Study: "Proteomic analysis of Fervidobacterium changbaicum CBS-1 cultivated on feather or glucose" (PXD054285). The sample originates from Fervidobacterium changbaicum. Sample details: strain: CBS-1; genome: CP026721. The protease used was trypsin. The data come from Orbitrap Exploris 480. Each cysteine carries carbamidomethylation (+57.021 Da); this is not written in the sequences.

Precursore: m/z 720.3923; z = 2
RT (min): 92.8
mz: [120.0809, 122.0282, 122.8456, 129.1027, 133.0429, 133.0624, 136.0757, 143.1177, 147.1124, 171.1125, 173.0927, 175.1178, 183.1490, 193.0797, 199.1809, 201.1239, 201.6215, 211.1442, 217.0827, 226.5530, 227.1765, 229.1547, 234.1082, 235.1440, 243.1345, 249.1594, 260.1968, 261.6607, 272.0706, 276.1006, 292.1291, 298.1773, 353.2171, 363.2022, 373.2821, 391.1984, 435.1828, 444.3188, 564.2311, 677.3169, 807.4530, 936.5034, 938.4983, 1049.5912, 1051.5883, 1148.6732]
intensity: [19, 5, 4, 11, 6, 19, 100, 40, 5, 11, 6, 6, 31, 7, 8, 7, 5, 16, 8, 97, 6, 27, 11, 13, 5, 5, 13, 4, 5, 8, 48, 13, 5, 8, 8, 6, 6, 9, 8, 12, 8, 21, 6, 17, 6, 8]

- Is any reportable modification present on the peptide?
  None.

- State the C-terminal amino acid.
  Lysine, written K.

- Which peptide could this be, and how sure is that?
    GAYVLEEYAAILK [0.99]

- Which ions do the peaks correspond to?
  imm(Y) (136.0757); b3 (292.1291); y8 (936.5034); y9 (1049.5912); y2 (260.1968); y1-H2O (129.1027); y4 (444.3188); y7 (807.4530); a4 (363.2022); y3 (373.2821); b4 (391.1984); y1 (147.1124)

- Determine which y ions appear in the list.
  y1, y2, y3, y4, y7, y8 and y9.